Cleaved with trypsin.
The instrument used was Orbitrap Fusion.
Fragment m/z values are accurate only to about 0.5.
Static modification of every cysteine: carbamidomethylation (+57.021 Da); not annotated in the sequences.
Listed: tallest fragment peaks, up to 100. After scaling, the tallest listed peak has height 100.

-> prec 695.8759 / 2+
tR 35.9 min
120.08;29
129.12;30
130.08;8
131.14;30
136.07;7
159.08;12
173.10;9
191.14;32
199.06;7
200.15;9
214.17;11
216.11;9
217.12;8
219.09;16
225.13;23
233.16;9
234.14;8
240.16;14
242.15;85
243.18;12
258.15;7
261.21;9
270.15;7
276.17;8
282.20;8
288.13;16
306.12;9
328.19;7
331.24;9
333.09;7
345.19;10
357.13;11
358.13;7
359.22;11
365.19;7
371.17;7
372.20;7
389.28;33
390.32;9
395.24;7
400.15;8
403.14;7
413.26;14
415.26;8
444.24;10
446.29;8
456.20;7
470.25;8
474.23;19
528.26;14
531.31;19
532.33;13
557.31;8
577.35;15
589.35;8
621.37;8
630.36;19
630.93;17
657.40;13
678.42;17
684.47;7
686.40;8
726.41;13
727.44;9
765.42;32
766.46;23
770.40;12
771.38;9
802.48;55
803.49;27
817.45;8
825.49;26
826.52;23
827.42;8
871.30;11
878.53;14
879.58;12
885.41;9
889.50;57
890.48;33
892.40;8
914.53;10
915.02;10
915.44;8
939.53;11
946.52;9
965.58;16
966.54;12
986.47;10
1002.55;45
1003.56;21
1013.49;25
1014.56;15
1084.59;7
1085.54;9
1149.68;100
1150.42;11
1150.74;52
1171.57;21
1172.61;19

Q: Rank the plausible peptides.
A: IQFLSPQMIEGK
Assignment confidence: 95%
Alternative assignments: none

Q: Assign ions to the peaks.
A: 333.09: y3 | 446.29: y4 | 577.35: y5 | 802.48: y7 | 889.50: y8 | 1002.55: y9 | 1149.68: y10 | 242.15: b2 | 389.28: b3 | 589.35: b5 | 686.40: b6 | 129.12: y1-H2O | 225.13: b2-NH3 | 371.17: b3-H2O | 214.17: a2 | 120.08: immonium F | 390.32: b3 isotope | 803.49: y7 isotope | 890.48: y8 isotope | 1003.56: y9 isotope

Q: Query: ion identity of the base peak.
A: What appears at m/z 1149.68 is y10, namely the last 10 residues (FLSPQMIEGK), charge 1+.